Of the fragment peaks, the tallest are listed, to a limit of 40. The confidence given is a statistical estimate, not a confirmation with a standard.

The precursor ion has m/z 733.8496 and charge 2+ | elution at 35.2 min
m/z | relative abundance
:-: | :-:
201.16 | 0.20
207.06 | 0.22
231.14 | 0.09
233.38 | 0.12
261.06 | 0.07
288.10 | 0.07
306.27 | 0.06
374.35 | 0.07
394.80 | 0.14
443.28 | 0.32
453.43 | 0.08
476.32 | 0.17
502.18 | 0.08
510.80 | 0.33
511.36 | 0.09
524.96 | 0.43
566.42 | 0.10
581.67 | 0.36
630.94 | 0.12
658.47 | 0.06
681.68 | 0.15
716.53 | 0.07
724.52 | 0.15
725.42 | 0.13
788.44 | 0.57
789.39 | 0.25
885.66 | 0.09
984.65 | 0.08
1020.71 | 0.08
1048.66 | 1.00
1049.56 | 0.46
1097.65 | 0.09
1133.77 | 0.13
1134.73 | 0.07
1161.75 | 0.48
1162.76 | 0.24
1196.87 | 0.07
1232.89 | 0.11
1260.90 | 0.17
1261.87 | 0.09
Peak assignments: 207.06 is y2 +TS; 306.27 is y3 +V; 788.44 is b7; 394.80 is b7^2+; 885.66 is b8 +P; 443.28 is b8^2+; 1048.66 is b9 +Y; 524.96 is b9^2+; 1161.75 is b10 +I; 581.67 is b10^2+; 1260.90 is b11 +V; 630.94 is b11^2+; 681.68 is b12^2+ +T; 288.10 is y3-18; 1196.87 is y11-17; 1020.71 is a9; 1133.77 is a10; 789.39 is b7 isotope; 1049.56 is b9 isotope; 1162.76 is b10 isotope; 1261.87 is b11 isotope
Best match: RPASNM(+15.99)DPYIVTS
Estimated confidence: very high, 99%
Mods: oxidation on M6
Molecular formula: C62H99N17O22S
Precursor mass error: -1.7 ppm
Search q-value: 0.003

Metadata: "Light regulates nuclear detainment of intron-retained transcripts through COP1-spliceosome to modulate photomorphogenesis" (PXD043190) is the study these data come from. Origin (species): Arabidopsis thaliana. Experimental condition: genotype: DCS4 overexpression (Flag tag); treatment: immunoprecipitation bait DCS4 (Flag tag). Enzyme used for proteolysis: trypsin. Instrument: Orbitrap Fusion (fragmentation by HCD). Fragment masses are of low resolution, good to about 0.5 m/z.